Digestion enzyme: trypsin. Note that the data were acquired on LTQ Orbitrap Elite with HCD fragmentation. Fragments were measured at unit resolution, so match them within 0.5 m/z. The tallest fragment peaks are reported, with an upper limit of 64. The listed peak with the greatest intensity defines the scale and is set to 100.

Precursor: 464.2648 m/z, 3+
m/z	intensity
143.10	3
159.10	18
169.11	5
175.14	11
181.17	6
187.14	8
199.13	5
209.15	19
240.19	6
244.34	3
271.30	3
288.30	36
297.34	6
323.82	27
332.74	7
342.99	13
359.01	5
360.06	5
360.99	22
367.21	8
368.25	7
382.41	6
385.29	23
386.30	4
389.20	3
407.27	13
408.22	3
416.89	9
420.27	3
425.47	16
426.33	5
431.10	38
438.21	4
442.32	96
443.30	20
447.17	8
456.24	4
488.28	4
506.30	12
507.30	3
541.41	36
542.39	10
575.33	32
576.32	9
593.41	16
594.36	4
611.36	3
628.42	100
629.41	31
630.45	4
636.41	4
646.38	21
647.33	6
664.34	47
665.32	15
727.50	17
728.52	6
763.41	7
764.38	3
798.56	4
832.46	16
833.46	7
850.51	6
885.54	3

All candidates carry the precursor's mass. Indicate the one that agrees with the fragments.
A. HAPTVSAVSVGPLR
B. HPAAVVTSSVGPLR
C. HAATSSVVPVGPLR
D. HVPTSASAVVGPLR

Choose A, HAPTVSAVSVGPLR.

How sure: 0.99
Peaks accounted for: 628.42 y6, 442.32 y4, 664.34 b7, 541.41 y5, 288.30 y2, 575.33 b6-H2O, 629.41 y6+i, 323.82 b7-H2O^2, 385.29 y3, 646.38 b7-H2O, 209.15 b2, 727.50 y7, 832.46 b9-H2O, 593.41 b6, 665.32 b7+i, 407.27 b4, 506.30 b5, 175.14 y1, 542.39 y5+i, 576.32 b6-H2O+i, 416.89 b9-H2O^2, 367.21 y3-H2O, 763.41 b8, 833.46 b9-H2O+i, 332.74 b7^2, 297.34 b6^2, 728.52 y7+i, 382.41 b8^2, 181.17 a2, 647.33 b7-H2O+i, 850.51 b9, 488.28 b5-H2O, 798.56 y8, 386.30 y3+i, 594.36 b6+i, 389.20 b4-H2O, 507.30 b5+i, 611.36 y6-NH3, 885.54 y9, 408.22 b4+i, 764.38 b8+i